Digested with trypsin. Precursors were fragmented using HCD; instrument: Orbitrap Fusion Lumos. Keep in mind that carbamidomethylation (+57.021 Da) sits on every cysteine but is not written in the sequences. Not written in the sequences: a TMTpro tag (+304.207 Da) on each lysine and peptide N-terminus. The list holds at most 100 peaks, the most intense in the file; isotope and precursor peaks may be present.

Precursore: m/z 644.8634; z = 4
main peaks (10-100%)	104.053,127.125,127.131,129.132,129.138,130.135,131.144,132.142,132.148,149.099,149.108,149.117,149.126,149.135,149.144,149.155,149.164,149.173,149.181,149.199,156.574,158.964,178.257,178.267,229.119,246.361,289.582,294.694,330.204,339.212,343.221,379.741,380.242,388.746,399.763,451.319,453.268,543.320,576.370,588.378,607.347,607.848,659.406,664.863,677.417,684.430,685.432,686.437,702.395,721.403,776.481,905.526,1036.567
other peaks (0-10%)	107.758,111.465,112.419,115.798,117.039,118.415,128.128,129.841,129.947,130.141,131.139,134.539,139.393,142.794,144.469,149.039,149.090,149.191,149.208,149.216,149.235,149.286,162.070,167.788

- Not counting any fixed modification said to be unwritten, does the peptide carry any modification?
  Yes. To report: deamidation on Q15.

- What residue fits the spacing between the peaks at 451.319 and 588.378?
  Peak-to-peak difference 137.059; matches histidine (H), residue mass 137.059.

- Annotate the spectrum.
  451.319  y1
588.378  y2
294.694  y2^2
685.432  y3
343.221  y3^2
399.763  y4^2
543.320  y7^2
607.347  y9^2
664.863  y10^2
721.403  y11^2
576.370  b3
677.417  b4
776.481  b5
905.526  b6
1036.567  b7
659.406  b4-H2O
229.119  internal VE
104.053  immonium M
127.125  tag reporter
127.131  tag reporter
128.128  tag reporter
129.132  tag reporter
129.138  tag reporter
130.135  tag reporter
130.141  tag reporter
131.139  tag reporter
131.144  tag reporter
132.142  tag reporter
132.148  tag reporter
607.848  y9^2 13C
686.437  y3 13C

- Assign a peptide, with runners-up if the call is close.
  1. SIATVEMVIDGATGQ[Deamidated]LPHK: very likely